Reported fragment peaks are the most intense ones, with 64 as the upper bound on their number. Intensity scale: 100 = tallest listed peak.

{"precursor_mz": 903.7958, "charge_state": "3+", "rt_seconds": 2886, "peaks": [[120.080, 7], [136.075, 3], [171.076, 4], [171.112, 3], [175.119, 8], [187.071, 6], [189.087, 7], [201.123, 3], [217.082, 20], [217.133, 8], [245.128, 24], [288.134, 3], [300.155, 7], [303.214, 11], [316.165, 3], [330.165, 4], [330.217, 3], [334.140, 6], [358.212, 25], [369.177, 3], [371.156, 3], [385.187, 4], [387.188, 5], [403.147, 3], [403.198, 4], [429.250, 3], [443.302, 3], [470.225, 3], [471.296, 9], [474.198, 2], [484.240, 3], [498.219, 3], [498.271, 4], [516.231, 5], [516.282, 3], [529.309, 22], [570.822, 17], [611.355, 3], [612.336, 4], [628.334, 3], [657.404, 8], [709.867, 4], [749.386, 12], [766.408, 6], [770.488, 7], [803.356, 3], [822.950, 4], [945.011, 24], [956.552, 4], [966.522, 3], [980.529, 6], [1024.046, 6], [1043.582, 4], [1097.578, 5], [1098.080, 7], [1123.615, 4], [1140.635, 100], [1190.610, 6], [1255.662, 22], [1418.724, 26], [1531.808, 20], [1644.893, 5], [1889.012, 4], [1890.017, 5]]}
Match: TDIGEFSAPFILYDPSGEIKPEKR
Posterior probability: 99%
Modified residues: none
Molecular formula: C124H189N29O39
Theoretical neutral mass: 2708.3697 Da
Precursor error: -1.5 ppm
Share of listed intensity explained: 93%
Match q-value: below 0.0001
Neutral mass: 2708.366 Da
Order not fixed by the main ion series: T1-D2, P9-F10, G17-E18, P21-E22
Annotated peaks: y1 +R at 175.119; y2 +K at 303.214; y4 +PE at 529.309; y5 +K at 657.404; y6 +I at 770.488; y8 +GE at 956.552; y9 +S at 1043.582; y10 +P at 1140.635; y10++ at 570.822; y11 +D at 1255.662; y11++ at 628.334; y12 +Y at 1418.724; y12++ at 709.867; y13 +L at 1531.808; y13++ at 766.408; y14 +I at 1644.893; y14++ at 822.950; y16 +PF at 1889.012; y16++ at 945.011; y17++ +A at 980.529; y18++ +S at 1024.046; y19++ +F at 1097.578; y21++ +GE at 1190.610; b2 +TD at 217.082; b3 +I at 330.165; b4 +G at 387.188; b5 +E at 516.231; y10-NH3 at 1123.615; b4-H2O at 369.177; b5-H2O at 498.219; b8-H2O at 803.356; a2 at 189.087; int(IG) at 171.112; int(GE) at 187.071; int(PF-CO) at 217.133; int(PF) at 245.128; int(IGE) at 300.155; int(APF) at 316.165; int(GEF) at 334.140; int(PFI) at 358.212; int(PSGE) at 371.156; int(FSAP) at 403.198; int(APFI) at 429.250; int(PFIL) at 471.296; int(PSGEI) at 484.240; int(PSGEIK) at 612.336; int(PFILYD) at 749.386; imm F at 120.080; imm Y at 136.075; y19++ isotope at 1098.080; y16 isotope at 1890.017

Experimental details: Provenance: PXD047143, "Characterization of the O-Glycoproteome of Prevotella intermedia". Species: Prevotella intermedia ATCC 25611 = DSM 20706. Experimental condition: strain: ATCC 25611. The digest was prepared with trypsin. Spectrometer: Orbitrap Fusion Lumos.